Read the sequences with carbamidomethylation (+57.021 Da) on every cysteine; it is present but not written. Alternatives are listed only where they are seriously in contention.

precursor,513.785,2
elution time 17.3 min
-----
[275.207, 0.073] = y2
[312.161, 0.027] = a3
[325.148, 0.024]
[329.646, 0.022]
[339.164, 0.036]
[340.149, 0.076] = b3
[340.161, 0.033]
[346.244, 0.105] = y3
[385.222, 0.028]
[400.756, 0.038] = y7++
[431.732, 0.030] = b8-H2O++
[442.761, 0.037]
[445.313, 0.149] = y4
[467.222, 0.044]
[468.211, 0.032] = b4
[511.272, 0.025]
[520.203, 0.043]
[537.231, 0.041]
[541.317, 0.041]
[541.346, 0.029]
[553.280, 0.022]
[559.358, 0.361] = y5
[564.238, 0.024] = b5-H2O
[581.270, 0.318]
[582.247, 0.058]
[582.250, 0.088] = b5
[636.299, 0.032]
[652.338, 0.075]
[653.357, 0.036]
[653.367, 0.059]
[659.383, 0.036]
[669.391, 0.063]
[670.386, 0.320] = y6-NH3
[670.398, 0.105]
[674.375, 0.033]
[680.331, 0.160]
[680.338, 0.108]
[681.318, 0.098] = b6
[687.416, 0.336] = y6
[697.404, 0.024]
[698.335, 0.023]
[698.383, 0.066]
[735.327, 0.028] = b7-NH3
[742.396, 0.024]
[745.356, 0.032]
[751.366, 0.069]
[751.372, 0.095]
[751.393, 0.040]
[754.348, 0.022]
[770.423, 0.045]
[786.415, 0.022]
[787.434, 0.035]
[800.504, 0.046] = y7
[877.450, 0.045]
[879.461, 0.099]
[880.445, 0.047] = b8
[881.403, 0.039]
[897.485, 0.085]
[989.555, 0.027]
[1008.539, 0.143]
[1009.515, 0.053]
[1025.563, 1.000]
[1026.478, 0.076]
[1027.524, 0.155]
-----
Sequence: [Gln->pyro-Glu]-QDIQNVAKK
Reliability: confident
Mods: cyclisation to pyroglutamate on the N-terminus; Elemental formula: C44H75N13O15; Calculated mass: 1025.5506 Da; Cleavages seen: 7 of 8; Protein match: Insulinase family protein (D1632_15185, A0A3M7LA97); Protein positions: 412-420; Taxon: Chryseobacterium nematophagum; Measured neutral mass: 1025.555 Da; Stretches of unproven order: Q1-D2

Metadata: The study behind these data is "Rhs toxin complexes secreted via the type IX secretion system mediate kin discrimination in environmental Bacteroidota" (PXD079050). The sample derives from Chryseobacterium nematophagum. Enzyme used for proteolysis: trypsin. The peptides were measured on timsTOF HT.